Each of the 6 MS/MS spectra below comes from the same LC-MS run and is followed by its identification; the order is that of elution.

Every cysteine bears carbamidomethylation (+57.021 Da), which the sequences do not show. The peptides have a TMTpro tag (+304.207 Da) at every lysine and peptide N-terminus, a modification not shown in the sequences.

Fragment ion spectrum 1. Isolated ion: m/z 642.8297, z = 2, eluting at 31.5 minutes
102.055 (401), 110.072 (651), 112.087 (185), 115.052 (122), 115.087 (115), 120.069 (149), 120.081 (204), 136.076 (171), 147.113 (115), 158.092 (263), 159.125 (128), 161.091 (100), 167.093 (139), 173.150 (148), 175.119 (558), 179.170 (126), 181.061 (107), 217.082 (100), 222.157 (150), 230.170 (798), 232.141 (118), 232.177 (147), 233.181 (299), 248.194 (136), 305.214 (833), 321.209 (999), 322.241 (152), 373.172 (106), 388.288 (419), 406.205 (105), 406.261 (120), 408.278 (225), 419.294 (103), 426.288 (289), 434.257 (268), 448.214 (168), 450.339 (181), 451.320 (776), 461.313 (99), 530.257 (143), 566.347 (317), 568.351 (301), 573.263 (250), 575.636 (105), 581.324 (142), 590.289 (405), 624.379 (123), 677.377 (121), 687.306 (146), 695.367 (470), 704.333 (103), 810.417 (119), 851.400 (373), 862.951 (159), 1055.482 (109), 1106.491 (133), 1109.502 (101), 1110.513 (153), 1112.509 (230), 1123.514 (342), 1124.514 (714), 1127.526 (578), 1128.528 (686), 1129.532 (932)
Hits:
- EFNPSSSGR [0.99]
Modified residues: only the fixed ones | Intensity explained: 28%
Fragment assignments: tag ion (305.214); y1 (175.119); b3 (695.367); y6 (590.289); immonium E (102.055); y8 (851.400); b1 (434.257); y1-NH3 (158.092); y6-NH3 (573.263); immonium F (120.081); immonium R-NH3 (112.087); y7-NH3 (687.306); b2 (581.324); a1 (406.261); y2 (232.141); y4 (406.205); y7 (704.333)

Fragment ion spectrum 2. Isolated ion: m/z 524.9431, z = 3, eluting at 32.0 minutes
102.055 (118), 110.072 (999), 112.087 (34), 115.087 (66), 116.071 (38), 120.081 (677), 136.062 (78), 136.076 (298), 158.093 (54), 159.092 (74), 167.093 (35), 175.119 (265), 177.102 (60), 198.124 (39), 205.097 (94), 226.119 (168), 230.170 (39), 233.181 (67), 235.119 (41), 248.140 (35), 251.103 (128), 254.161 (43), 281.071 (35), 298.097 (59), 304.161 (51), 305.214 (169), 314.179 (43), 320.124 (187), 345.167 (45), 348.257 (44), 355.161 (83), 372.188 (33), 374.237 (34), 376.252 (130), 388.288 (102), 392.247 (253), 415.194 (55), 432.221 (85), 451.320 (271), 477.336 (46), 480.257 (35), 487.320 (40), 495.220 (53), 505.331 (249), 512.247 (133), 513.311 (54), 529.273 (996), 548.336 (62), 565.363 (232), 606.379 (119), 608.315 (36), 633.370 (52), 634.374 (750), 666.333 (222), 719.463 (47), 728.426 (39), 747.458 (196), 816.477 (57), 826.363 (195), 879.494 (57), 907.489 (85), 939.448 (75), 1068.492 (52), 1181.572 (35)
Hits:
- SLEICHPQER [0.99]
Modified residues: only the fixed ones | Intensity explained: 64%
Fragment assignments: immonium H (110.072); y4 (529.273); b3 (634.374); y1 (175.119); b1 (392.247); b2 (505.331); y5 (666.333); b4 (747.458); y6 (826.363); tag ion (305.214); internal PQ (226.119); y4-NH3 (512.247); a3 (606.379); immonium E (102.055); b5 (907.489); y3 (432.221); internal PQE (355.161); y7 (939.448); internal CH (298.097); a5 (879.494); y3-NH3 (415.194); y1-NH3 (158.093); y8 (1068.492); y2 (304.161); a4 (719.463); a2 (477.336); internal HP (235.119); b2-H2O (487.320); internal PQ-CO (198.124); y9 (1181.572); immonium R-NH3 (112.087)

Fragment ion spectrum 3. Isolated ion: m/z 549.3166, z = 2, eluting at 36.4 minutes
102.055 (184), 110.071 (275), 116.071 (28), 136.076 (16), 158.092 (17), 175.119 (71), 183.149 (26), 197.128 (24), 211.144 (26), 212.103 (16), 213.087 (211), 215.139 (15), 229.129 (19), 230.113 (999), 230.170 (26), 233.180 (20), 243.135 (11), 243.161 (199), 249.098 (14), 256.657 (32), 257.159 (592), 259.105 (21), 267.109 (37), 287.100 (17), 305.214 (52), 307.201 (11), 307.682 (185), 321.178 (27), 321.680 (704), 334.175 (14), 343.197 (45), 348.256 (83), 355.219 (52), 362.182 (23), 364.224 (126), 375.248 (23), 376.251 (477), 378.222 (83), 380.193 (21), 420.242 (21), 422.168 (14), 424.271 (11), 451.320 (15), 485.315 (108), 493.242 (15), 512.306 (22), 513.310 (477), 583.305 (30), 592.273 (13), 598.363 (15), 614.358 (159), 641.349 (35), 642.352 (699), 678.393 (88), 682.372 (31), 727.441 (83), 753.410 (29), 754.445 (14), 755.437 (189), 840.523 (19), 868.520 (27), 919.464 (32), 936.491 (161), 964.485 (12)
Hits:
- DYVAVAR [0.90]
Modified residues: only the fixed ones | Intensity explained: 5%
Fragment assignments: y6 (678.393); y1 (175.119); tag ion (305.214); b3 (682.372); b2 (583.305); b4 (753.410); b1 (420.242); y2-NH3 (229.129); y1-NH3 (158.092); immonium Y (136.076)

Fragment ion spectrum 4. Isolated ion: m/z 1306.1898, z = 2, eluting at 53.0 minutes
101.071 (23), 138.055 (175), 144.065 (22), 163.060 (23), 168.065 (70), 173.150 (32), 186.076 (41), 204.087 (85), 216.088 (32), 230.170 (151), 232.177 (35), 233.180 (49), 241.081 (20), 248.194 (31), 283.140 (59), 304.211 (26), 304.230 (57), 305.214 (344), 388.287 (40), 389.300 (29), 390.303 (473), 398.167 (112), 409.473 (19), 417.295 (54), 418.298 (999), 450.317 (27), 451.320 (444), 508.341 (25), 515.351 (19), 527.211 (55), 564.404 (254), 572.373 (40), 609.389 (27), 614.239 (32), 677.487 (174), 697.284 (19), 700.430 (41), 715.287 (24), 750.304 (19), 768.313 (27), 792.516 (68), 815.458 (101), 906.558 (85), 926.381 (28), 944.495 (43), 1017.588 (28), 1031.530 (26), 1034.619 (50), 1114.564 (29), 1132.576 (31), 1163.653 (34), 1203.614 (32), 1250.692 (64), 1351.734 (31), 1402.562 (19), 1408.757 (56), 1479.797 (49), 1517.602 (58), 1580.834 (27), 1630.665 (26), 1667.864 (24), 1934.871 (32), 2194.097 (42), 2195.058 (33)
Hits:
- LPGQDESTAGTSEQNDILK [0.99]
Modified residues: only the fixed ones | Intensity explained: 75%
Fragment assignments: b1 (418.298); a1 (390.303); y1 (451.320); tag ion (305.214); y2 (564.404); y3 (677.487); internal PGQD (398.167); b5 (815.458); y5 (906.558); y4 (792.516); y8 (1250.692); internal PGQ (283.140); y10 (1408.757); internal PGQDE (527.211); y6 (1034.619); y11 (1479.797); b6 (944.495); y18 (2194.097); b4 (700.430); b3 (572.373); y7 (1163.653); b9 (1203.614); internal PGQDES (614.239); b16 (1934.871); y9 (1351.734); b8 (1132.576); b8-H2O (1114.564); y6-NH3 (1017.588); y12 (1580.834); b7 (1031.530); y13 (1667.864); immonium Q (101.071); b2 (515.351)

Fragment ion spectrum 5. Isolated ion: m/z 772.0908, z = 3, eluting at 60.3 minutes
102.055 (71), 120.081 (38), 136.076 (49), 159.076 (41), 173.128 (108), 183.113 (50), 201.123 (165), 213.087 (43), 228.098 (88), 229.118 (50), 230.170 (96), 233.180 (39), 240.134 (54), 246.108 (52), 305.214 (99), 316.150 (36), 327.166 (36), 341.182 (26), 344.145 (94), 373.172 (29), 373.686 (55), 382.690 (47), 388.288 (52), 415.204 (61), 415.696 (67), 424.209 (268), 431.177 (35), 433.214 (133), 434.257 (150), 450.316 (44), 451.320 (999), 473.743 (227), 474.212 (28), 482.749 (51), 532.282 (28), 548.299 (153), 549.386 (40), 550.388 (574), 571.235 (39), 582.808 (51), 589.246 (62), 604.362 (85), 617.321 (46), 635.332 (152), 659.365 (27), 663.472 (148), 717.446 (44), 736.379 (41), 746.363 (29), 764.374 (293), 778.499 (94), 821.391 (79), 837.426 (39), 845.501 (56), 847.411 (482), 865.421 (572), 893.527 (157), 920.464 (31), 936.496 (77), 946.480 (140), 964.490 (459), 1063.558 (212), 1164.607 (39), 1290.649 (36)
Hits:
- ENSETVVTGSLDDLVK [0.99]
Modified residues: only the fixed ones | Intensity explained: 75%
Fragment assignments: y1 (451.320); y2 (550.388); b5 (865.421); b5-H2O (847.411); b6 (964.490); b4 (764.374); b7 (1063.558); internal TV (201.123); y5 (893.527); b2 (548.299); b3 (635.332); b1 (434.257); y3 (663.472); b6-H2O (946.480); internal TV-CO (173.128); tag ion (305.214); internal LDD (344.145); y4 (778.499); internal TGS-H2O (228.098); a6 (936.496); immonium E (102.055); internal TGS (246.108); internal TV-H2O (183.113); internal LD (229.118); b3-H2O (617.321); a4 (736.379); internal TG (159.076); b8 (1164.607); a5 (837.426); internal SLD (316.150); b10-H2O (1290.649); internal SLDD (431.177); internal GSLD (373.172); b4-H2O (746.363)

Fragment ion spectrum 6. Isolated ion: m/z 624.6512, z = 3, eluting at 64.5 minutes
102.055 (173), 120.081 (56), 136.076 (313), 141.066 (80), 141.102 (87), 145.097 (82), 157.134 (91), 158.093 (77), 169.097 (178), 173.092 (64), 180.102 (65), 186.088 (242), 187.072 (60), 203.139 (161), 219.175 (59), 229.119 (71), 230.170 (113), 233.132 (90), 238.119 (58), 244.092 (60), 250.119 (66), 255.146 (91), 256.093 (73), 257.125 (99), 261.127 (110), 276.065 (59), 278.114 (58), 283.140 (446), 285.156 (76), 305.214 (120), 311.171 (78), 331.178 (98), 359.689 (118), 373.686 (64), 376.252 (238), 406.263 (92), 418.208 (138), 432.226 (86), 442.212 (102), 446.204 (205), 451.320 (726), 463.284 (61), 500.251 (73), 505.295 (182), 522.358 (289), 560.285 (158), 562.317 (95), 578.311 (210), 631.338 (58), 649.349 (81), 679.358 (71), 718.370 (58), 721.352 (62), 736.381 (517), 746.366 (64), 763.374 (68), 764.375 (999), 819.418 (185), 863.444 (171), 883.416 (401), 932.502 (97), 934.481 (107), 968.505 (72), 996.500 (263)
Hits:
- TGDTGM[+15.9949]LPANYVEAI [0.99]
Modified residues: oxidation on M6 | Intensity explained: 36%
Fragment assignments: b5 (736.381); internal PAN (283.140); b6 (883.416); immonium Y (136.076); b7 (996.500); b3 (578.311); internal PANY (446.204); b6-CH4SO (819.418); immonium E (102.055); y2 (203.139); tag ion (305.214); b7-CH4SO (932.502); b1 (406.263); a7 (968.505); b4 (679.358); b2 (463.284); b5-H2O (718.370)

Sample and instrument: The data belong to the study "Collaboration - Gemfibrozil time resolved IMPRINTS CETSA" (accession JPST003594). Organism: Homo sapiens. Time-resolved IMPRINTS-CETSA (thermal shift proteomics) study of PC3 prostate cancer cells treated with 1 mM gemfibrozil, to find proteins whose thermal stability changes over time after treatment. DMSO control and four treatment times (30 min, 2 h, 6 h, 12 h) in three biological replicates were TMT16-multiplexed per heating temperature and fractionated before LC-MS. Sample conditions: strain: PC3; fraction: 5. Proteins were digested with trypsin. MS2 spectra: HCD, acquired on Q Exactive.